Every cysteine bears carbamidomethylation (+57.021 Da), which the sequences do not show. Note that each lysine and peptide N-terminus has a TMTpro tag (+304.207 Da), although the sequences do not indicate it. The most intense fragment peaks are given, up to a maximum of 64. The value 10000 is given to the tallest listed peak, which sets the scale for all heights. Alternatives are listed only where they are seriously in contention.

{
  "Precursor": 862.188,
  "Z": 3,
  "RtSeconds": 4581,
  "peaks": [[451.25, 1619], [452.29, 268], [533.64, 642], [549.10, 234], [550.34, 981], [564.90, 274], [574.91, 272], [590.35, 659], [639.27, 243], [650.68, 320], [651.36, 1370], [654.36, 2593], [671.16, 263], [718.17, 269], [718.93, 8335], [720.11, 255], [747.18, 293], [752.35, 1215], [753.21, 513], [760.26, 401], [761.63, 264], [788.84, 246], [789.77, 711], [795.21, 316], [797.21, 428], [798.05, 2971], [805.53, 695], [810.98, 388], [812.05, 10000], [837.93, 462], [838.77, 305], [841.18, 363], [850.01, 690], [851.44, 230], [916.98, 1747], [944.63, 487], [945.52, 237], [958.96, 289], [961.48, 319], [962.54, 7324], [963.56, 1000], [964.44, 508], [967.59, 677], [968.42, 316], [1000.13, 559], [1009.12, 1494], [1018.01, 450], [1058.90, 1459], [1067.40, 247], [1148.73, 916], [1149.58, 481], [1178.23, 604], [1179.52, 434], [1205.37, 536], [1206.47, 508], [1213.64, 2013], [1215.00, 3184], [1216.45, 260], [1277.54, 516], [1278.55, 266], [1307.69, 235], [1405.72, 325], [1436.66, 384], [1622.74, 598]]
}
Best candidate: TKEVLQEWPLTTVK
Reliability: high
Elemental formula: C101[13C]21H201N21[15N]6O32 | Monoisotopic mass: 2583.5458 Da | Intensity explained: 68% | Backbone bonds with an ion: 9 of 13 | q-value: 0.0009 | From protein: Talin-2 (TLN2, Q9Y4G6) | Protein's organism: Homo sapiens | Observed mass: 2583.542 Da
Annotation:
451.25: y1
550.34: y2
651.36: y3
752.35: y4
962.54: y6
1148.73: y7
574.91: y7²⁺
639.27: y8²⁺
1405.72: y9
967.59: b3
590.35: b5²⁺
1307.69: b6
654.36: b6²⁺
1436.66: b7
718.93: b7²⁺
1622.74: b8
812.05: b8²⁺
916.98: b10²⁺
1018.01: b12²⁺
944.63: y6-H2O
851.44: b9-H2O²⁺
1009.12: b12-H2O²⁺
1058.90: b13-H2O²⁺ or b13-NH3²⁺
452.29: y1 isotope
753.21: y4 isotope
963.56: y6 isotope
968.42: b3 isotope
1149.58: y7 isotope

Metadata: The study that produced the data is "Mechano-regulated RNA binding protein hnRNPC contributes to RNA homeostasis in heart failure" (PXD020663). Biological source: Homo sapiens. Proteins were digested with trypsin. The instrument in this experiment was Orbitrap Fusion Lumos; ions were fragmented by CID. Low-resolution MS/MS; allow 0.5 m/z on fragment masses.